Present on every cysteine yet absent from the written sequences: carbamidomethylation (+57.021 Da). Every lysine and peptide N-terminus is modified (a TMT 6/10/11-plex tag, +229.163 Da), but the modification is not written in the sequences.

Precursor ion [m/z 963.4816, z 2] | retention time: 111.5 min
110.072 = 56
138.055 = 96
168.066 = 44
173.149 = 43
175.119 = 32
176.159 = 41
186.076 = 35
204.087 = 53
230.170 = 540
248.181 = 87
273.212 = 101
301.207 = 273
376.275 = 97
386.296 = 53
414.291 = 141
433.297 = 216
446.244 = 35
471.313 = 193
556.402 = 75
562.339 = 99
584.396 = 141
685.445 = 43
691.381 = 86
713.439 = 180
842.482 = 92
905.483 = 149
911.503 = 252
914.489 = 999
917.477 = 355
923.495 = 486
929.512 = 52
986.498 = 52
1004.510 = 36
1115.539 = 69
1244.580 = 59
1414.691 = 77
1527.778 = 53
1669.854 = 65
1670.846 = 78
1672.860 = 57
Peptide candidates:
* ALGLEES(+79.97)PEEEGK [0.99]
Modifications: phosphorylation on S7
Elemental formula: C74[13C]8H135N16[15N]2O32P
Explained intensity: 75%
Bond coverage: 11 of 12
Protein match: Microtubule-associated protein 1A (Map1a, Q9QYR6)
Protein positions: 1600-1612
Taxon: Mus musculus
Order not shown by the fragments: P8-E9
Peak labels:
914.489  precursor-H3PO4++
230.170  whole tag
917.477  y6+
301.207  b1+
911.503  b7-H3PO4+
433.297  y2+
471.313  b3+
713.439  b5+
414.291  b2+
584.396  b4+
273.212  a1+
562.339  y3+
376.275  y1+
842.482  b6+
691.381  y4+
1414.691  y11-H3PO4+
556.402  a4+
1115.539  y8-H3PO4+
1244.580  y9-H3PO4+
386.296  a2+
1527.778  y12-H3PO4+
986.498  y7-H3PO4+
685.445  a5+

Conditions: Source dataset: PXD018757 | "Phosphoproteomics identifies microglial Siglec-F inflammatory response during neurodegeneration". Material from Mus musculus was analysed. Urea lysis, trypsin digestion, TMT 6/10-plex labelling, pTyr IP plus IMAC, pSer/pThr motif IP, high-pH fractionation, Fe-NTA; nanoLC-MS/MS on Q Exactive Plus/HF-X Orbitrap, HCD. Conditions of this sample: method: TMT labelled, phosphopeptide enrichment, LC-MS/MS. Digestion: trypsin. Precursors were fragmented using HCD.